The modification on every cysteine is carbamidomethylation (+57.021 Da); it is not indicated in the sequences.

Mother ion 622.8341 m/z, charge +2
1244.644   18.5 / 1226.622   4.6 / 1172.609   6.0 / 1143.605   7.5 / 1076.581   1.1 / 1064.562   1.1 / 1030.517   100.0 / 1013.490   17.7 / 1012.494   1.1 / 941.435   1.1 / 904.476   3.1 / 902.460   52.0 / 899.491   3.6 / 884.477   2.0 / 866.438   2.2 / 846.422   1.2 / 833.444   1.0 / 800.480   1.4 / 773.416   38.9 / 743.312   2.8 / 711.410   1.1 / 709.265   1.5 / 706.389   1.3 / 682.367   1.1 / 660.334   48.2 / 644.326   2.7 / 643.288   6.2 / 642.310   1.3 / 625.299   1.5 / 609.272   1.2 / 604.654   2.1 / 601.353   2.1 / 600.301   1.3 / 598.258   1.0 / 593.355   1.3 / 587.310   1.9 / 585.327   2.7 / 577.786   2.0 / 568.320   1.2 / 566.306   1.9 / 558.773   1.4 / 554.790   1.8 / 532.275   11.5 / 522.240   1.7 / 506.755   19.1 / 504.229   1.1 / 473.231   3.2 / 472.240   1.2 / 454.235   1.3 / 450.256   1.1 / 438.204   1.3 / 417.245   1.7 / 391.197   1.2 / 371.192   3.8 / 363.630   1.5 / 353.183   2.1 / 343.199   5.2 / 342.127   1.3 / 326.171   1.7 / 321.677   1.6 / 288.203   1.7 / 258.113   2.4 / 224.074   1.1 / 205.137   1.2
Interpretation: TIQEIQDELR
Estimated confidence: confident, 99%
Elemental formula: C52H89N15O20
Mass error: +10.3 ppm
Bonds covered: 8 of 9
Organism: Phytophthora nicotianae
Measured neutral mass: 1243.654 Da
Labelled peaks:
y2 288.203
b3-NH3 326.171
b3 343.199
IQE-H2O internal 353.183
IQE internal 371.192
y3 417.245
b4-H2O 454.235
b4 472.240
y8-H2O 2+ 506.755
y4 532.275
b5 585.327
y5 660.334
y6 773.416
y7 902.460
y8-NH3 1013.490
y8 1030.517
y9 1143.605
parent 1244.644

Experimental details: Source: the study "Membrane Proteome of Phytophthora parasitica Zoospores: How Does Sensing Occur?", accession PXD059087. Sample: Phytophthora nicotianae. Experimental condition: material: zoospore cell body membrane fraction; time: zoospore stage; medium: V8 liquid medium, then 2% water agar for 7 days, zoospores released in water; extract: membrane-enriched (Mem-PER), SDS-PAGE gel band in-gel tryptic digest. Proteins were proteolysed with trypsin. Data acquired on timsTOF Pro.